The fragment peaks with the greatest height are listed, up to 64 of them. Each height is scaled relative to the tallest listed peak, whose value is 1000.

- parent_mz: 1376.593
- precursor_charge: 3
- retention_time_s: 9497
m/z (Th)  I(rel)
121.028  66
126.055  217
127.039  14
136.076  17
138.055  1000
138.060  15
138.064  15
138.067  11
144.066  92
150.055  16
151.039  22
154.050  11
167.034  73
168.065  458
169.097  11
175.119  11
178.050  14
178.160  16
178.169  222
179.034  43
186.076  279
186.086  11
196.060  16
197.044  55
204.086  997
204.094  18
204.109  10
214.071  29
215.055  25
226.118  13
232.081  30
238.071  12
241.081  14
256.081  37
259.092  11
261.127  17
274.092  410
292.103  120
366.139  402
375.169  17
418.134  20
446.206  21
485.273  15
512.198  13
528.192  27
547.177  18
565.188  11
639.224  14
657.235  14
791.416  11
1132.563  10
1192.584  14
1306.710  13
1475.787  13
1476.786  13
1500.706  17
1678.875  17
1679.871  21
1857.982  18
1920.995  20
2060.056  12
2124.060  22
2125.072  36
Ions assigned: Y immonium 136.076, ox HexNAc fragment 138.055, ox HexNAc fragment 144.066, ox HexNAc-2H2O 168.065, int(AP) 169.097, ox HexNAc-H2O 186.076, int(NA) 186.086, ox HexNAc 204.086, b2+ 261.127, ox NeuAc-H2O 274.092, ox NeuAc 292.103, ox HexHexNAc 366.139, b3+ 375.169, b4+ 446.206, ox HexHexNAcFuc 512.198, ox Hex2HexNAc 528.192, ox HexHexNAcNeuAc 657.235, b10+ 1132.563, y12+ 1475.787, y12+ 13C 1476.786, Y0+ 1920.995, Y1+ 2124.060, Y1+ 13C 2125.072
Rank 1: LM[+15.9949]NAPLYLAEWQNITK carrying about 2206 Da of N-glycan of unsettled composition, taking the precursor as the M+1 isotope peak
Match probability: 0.90
Also possible: none in contention

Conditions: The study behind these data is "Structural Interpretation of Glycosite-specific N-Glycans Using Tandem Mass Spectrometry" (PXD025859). Proteolytic enzyme: trypsin. Mass spectrometer: Orbitrap Fusion Lumos. Fragmentation method: HCD.